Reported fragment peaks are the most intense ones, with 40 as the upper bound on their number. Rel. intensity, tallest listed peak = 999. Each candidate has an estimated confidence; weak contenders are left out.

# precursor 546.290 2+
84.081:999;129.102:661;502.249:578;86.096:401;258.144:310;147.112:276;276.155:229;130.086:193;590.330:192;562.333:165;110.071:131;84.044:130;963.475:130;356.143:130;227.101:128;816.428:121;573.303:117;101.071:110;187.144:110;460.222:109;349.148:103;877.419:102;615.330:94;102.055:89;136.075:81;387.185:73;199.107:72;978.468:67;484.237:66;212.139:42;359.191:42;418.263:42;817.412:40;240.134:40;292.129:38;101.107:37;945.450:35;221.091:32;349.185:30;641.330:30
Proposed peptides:
1. KGYQIPEEK, 0.99
Chemical formula: C49H78N12O16 | Matched intensity: 89% | Protein match: Oxaloacetate tautomerase FAHD1, mitochondrial (MEDL_37561, A0A8S3T1B3) | Protein's organism: Mytilus edulis | Measured neutral mass: 1090.565 Da
Assigned peaks: 84.044 = Imm-E-H2O | 84.081 = Imm-K-NH3 | 86.096 = Imm-L/I | 101.071 = Imm-Q | 101.107 = a1 | 102.055 = Imm-E | 129.102 = y1-H2O | 130.086 = y1-NH3 | 136.075 = Imm-Y | 147.112 = y1 | 199.107 = internal PE-CO | 221.091 = internal GY | 227.101 = internal PE | 258.144 = y2-H2O | 276.155 = y2 | 292.129 = internal YQ | 349.148 = internal GYQ | 349.185 = b3 | 356.143 = internal PEE | 387.185 = y3-H2O | 460.222 = b4-NH3 | 484.237 = y4-H2O | 502.249 = y4 | 562.333 = a5 | 573.303 = b5-NH3 | 590.330 = b5 | 615.330 = y5 | 816.428 = b7 | 963.475 = y8

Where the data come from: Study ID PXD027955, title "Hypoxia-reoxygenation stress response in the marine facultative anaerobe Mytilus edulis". The biological source of the sample is Mytilus edulis. Experimental condition: material: digestive gland mitochondria; extract: phosphoprotein enrichment; treatment: hypoxia-reoxygenation (10 min anoxia, 15 min reoxygenation). Protease used: trypsin. The peptides were measured on Q Exactive.